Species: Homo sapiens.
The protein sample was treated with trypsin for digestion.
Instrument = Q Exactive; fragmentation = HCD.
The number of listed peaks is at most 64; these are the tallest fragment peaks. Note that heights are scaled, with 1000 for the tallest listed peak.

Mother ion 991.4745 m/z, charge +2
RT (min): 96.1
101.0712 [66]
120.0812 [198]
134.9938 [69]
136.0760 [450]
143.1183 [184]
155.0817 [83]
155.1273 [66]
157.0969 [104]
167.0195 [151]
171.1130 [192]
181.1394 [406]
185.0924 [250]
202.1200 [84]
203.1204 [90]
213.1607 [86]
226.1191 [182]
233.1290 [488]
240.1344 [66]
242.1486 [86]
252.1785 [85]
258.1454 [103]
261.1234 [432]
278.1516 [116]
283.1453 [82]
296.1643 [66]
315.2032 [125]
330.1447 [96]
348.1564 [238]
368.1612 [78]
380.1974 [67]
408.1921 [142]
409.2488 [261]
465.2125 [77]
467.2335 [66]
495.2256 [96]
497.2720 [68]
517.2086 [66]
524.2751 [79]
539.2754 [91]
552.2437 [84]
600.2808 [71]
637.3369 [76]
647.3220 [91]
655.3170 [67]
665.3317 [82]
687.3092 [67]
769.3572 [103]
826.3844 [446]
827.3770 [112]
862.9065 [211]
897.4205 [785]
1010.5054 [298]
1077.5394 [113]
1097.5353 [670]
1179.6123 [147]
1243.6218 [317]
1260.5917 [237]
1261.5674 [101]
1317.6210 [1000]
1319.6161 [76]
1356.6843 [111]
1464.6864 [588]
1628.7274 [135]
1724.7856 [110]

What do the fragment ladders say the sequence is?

The 2+ precursor at m/z 991.4745 corresponds to a neutral mass of 1980.934 Da.

y ions in order from the C-terminus, measured from water plus a proton (19.018):
y1 181.1394: +162.1216 = R(+6.02)
y2 296.1643: +115.0249 = D
y3 409.2488: +113.0845 = L/I
y4 524.2751: +115.0263 = D
y5 655.3170: +131.0419 = M
y6 769.3572: +114.0402 = N
y7 826.3844: +57.0272 = G
y8 897.4205: +71.0361 = A
y9 1010.5054: +113.0849 = L/I
y10 1097.5353: +87.0299 = S
y11 1260.5917: +163.0564 = Y
y12 1317.6210: +57.0293 = G
y13 1464.6864: +147.0654 = F
y15 1724.7856: +260.0992 = tentatively E + M, or P + Y, order unknown
End of the y ladder to MH+: 257.16 = tentatively E + K, or R + T, order unknown

Start at 1.007 (a proton) and follow the b series from the N-terminus:
b2 171.1130: +170.1057 = tentatively A + V, or G + L/I, order unknown
b3 258.1454: +87.0324 = S
b 665.3317: +407.1863 = residues not identified by this step

Reading, N- to C-terminus: [170.1057 Da]S[260.0992 Da]FGYSLAGNMDLDR(+6.02) (unresolved stretches are given as masses). Any L could be I.

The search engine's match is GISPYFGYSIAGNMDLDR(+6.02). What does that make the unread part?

The gap of 170.1057 is GI, calculated 170.106.
The gap of 260.0992 is PY, calculated 260.116.
Whole peptide: calculated 1980.935 Da, measured 1980.934.

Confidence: almost certain, 99%
Fragment assignments:
imm(F)	120.0812
imm(Y)	136.0760
a2	143.1183
internal SP-CO	157.0969
b2	171.1130
y1	181.1394
internal SP	185.0924
internal PY-CO	233.1290
b3-H2O	240.1344
internal IAG	242.1486
b3	258.1454
internal PY	261.1234
y2-H2O	278.1516
y2	296.1643
internal SPY-H2O	330.1447
internal SPY	348.1564
internal YFG	368.1612
internal PYF	408.1921
y3	409.2488
internal PYFG	465.2125
internal SPYF	495.2256
y4	524.2751
a6	637.3369
b6-H2O	647.3220
y5	655.3170
b6	665.3317
y6	769.3572
y7	826.3844
y15++	862.9065
y8	897.4205
y9	1010.5054
y10	1097.5353
y11	1260.5917
y12	1317.6210
y13	1464.6864
y15	1724.7856